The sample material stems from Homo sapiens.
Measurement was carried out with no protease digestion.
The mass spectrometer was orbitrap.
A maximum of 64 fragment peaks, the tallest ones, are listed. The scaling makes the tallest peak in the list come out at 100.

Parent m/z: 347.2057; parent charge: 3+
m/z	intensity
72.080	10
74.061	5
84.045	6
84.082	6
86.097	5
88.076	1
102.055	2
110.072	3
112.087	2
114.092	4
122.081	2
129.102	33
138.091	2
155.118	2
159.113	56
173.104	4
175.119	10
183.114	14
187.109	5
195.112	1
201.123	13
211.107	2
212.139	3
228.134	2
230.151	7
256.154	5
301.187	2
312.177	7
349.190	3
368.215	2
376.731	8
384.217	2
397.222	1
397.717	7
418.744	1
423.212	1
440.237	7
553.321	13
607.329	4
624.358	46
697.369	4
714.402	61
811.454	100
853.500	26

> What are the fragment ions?
72.080,imm V
74.061,imm T
84.045,imm Q-17
84.082,imm K-17
86.097,imm L/I
110.072,imm H
112.087,imm R-17
159.113,a2
175.119,y1
183.114,internal-VT-18
187.109,b2
201.123,internal-VT
212.139,internal-TK-18
230.151,internal-TK
301.187,internal-TKA
312.177,y2
368.215,y6-17^2
376.731,y6^2
418.744,y7-17^2
423.212,y3-17
440.237,y3
553.321,y4
607.329,y5-17
624.358,y5
853.500,y7

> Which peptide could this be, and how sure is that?
1. SVTKALQHR (0.99)

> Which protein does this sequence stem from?
5'-AMP-activated protein kinase subunit gamma-1 (PRKAG1, P54619), residues 261 to 269.

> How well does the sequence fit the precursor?
A theoretical m/z of 347.2051 puts the error at +1.8 ppm.